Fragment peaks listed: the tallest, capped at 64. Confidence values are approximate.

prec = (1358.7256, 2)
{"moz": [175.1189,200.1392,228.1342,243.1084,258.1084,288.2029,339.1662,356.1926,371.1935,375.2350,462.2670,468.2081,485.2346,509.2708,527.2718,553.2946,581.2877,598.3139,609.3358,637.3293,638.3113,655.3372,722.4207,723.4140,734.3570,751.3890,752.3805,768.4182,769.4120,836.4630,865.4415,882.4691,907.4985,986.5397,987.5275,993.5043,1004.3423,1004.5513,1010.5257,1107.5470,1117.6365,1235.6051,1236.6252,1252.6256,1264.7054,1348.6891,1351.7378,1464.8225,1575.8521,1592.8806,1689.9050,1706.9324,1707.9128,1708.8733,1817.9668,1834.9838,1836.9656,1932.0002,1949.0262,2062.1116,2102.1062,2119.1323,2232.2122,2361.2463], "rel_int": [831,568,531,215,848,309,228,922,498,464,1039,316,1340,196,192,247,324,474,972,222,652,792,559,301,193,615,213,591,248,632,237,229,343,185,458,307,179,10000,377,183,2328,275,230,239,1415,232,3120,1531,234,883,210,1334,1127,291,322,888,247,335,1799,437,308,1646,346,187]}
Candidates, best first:
- NLQELGLNQNQLSFLPANLFSSLR (prob. 99%)
Chemical formula: C121H194N34O37; Mass error: +0.8 ppm; Explained intensity: 91%; Bonds covered: 22 of 23; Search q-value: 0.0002; Protein's organism: Mus musculus; Measured neutral mass: 2715.437 Da; Order taken from the database: N1-L2
Fragment matches: y1 at 175.1189, a2 at 200.1392, b2 at 228.1342, int(NQ) at 243.1084, int(QE) at 258.1084, y2 at 288.2029, b3-NH3 at 339.1662, b3 at 356.1926, int(LQE) at 371.1935, y3 at 375.2350, y4 at 462.2670, b4-NH3 at 468.2081, b4 at 485.2346, b5-NH3 at 581.2877, b5 at 598.3139, y5 at 609.3358, b6-H2O at 637.3293, b6-NH3 at 638.3113, b6 at 655.3372, y6 at 722.4207, b7 at 768.4182, y7 at 836.4630, b8-NH3 at 865.4415, b8 at 882.4691, y8 at 907.4985, y9-H2O at 986.5397, y9-NH3 at 987.5275, b9-NH3 at 993.5043, y9 at 1004.5513, b9 at 1010.5257, b10-NH3 at 1107.5470, y10 at 1117.6365, b11-NH3 at 1235.6051, b11 at 1252.6256, y11 at 1264.7054, b12-NH3 at 1348.6891, y12 at 1351.7378, y13 at 1464.8225, y14-NH3 at 1575.8521, y14 at 1592.8806, y15-NH3 at 1689.9050, y15 at 1706.9324, y16-NH3 at 1817.9668, y16 at 1834.9838, y17-NH3 at 1932.0002, y17 at 1949.0262, y18 at 2062.1116, y19-NH3 at 2102.1062, y19 at 2119.1323, y20 at 2232.2122, y21 at 2361.2463

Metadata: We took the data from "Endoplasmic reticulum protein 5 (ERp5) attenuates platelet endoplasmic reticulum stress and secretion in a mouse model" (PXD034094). In terms of species, the sample is from Mus musculus. Conditions of this sample: genotype: wild type; material: platelet releasate; treatment: thrombin 0.5 U/ml; time: 5 min; sex: male. The peptides result from digestion with trypsin. Setup: Q Exactive HF, HCD.